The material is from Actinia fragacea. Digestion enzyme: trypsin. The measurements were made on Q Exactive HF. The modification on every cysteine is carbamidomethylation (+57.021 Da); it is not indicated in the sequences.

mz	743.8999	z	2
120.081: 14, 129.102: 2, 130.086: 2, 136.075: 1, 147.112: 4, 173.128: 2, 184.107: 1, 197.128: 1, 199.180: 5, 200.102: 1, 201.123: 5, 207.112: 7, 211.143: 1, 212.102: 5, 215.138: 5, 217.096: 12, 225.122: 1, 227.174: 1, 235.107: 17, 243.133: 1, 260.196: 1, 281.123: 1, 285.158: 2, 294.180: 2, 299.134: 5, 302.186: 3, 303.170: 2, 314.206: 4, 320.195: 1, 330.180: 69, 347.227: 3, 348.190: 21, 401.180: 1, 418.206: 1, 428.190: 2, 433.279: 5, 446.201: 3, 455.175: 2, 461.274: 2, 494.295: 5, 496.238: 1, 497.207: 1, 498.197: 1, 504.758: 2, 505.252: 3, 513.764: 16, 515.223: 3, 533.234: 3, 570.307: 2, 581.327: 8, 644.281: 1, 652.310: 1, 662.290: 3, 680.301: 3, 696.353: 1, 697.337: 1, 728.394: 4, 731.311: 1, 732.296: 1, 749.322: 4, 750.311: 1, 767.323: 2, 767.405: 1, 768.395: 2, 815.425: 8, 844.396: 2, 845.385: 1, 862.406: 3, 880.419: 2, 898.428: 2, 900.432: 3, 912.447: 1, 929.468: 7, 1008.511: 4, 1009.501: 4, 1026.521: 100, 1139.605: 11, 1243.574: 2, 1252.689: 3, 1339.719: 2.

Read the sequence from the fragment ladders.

The precursor m/z of 743.8999 at charge 2+ translates to a neutral mass of 1485.785 Da.

y fragments, read from the C-terminus, starting with one water and one proton (19.018):
y1 147.112: +128.094 = K
y2 260.196: +113.084 = L/I
y3 347.227: +87.031 = S
y4 494.295: +147.068 = F
y5 581.327: +87.032 = S
y6 728.394: +147.067 = F
y7 815.425: +87.031 = S
y8 929.468: +114.043 = N
y9 1026.521: +97.053 = P
y10 1139.605: +113.084 = L/I
y11 1252.689: +113.084 = L/I
y12 1339.719: +87.030 = S
Final y -> MH+: 147.07 = F

b fragments, read from the N-terminus, starting with one proton (1.007):
b2 235.107: +234.100 = possibly A + Y, or F + S, or H + P
b3 348.190: +113.083 = L/I
b4 461.274: +113.084 = L/I

We match the spectrum to FSLLPNSFSFSIK, calculated mass 1485.787 Da. Telling L from I takes more than these masses.

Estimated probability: 0.99
Peak labels:
- F immonium, 120.081
- y_1-H2O, 129.102
- y_1-NH3, 130.086
- y_1, 147.112
- internal-SL-CO, 173.128
- internal-PN-CO, 184.107
- internal-LL-CO, 199.180
- internal-SL, 201.123
- a_2, 207.112
- internal-LP, 211.143
- internal-PN, 212.102
- b_2-H2O, 217.096
- internal-LL, 227.174
- b_2, 235.107
- y_2, 260.196
- internal-PNS-H2O, 281.123
- internal-PNS, 299.134
- internal-SLL, 314.206
- a_3, 320.195
- b_3-H2O, 330.180
- y_3, 347.227
- b_3, 348.190
- a_4, 433.279
- internal-PNSF, 446.201
- b_4, 461.274
- y_4, 494.295
- y_9-H2O^2, 504.758
- y_9-NH3^2, 505.252
- y_9^2, 513.764
- internal-PNSFS, 533.234
- y_10^2, 570.307
- y_5, 581.327
- internal-PNSFSF, 680.301
- y_6, 728.394
- y_7, 815.425
- y_8-NH3, 912.447
- y_8, 929.468
- y_9-H2O, 1008.511
- y_9-NH3, 1009.501
- y_9, 1026.521
- y_10, 1139.605
- y_11, 1252.689
- y_12, 1339.719